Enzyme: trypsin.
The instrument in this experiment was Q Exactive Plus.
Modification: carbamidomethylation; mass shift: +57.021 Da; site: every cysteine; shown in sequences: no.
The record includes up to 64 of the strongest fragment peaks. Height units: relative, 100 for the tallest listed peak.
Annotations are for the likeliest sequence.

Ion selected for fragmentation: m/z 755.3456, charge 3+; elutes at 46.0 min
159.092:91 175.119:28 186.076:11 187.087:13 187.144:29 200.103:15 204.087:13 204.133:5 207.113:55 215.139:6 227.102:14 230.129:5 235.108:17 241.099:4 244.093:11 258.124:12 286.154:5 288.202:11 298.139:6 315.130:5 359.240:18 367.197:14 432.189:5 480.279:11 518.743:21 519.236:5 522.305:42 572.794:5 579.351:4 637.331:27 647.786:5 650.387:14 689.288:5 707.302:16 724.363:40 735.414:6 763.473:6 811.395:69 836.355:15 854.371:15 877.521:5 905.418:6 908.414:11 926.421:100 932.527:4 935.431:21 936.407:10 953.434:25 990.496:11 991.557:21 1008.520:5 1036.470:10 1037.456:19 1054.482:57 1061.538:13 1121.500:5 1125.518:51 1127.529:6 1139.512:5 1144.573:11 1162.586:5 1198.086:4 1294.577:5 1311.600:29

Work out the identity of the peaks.
y1 +R (175.12) | y2 +I (288.20) | y3 +A (359.24) | y4 +Y (522.31) | y5 +D (637.33) | y6 +S (724.36) | y7 +S (811.40) | y8 +D (926.42) | y9 +Q (1054.48) | y10 +A (1125.52) | y11 +W (1311.60) | b2 +SF (235.11) | b7 (707.30) | b8 +F (854.37) | b9 +V (953.43) | b10 +W (1139.51) | y8-H2O (908.41) | y9-H2O (1036.47) | y9-NH3 (1037.46) | y9-H2O++ (518.74) | y9-NH3++ (519.24) | y11-NH3 (1294.58) | y11-NH3++ (647.79) | b5-H2O (432.19) | b7-H2O (689.29) | b8-H2O (836.36) | b9-H2O (935.43) | b9-NH3 (936.41) | b10-H2O (1121.50) | a2 (207.11) | int AQ (200.10) | int WA-CO (230.13) | int QD (244.09) | int WA (258.12) | int VW (286.15) | int AQD (315.13) | W immonium (159.09)

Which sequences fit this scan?
SFGSAQEFVWAQDSSDYAIR, probability 99%
Probably mixed in: TLGENHPAVAATLNNLAVLYGK, 3+, precursor 756.08. Ions: y2 (204.13) | b2 (215.14) | y3 (367.20) | y4 (480.28) | y5 (579.35) | y6 (650.39) | y7 (763.47) | b10 (990.50) | y9 (991.56) | b11 (1061.54) | b12 (1162.59)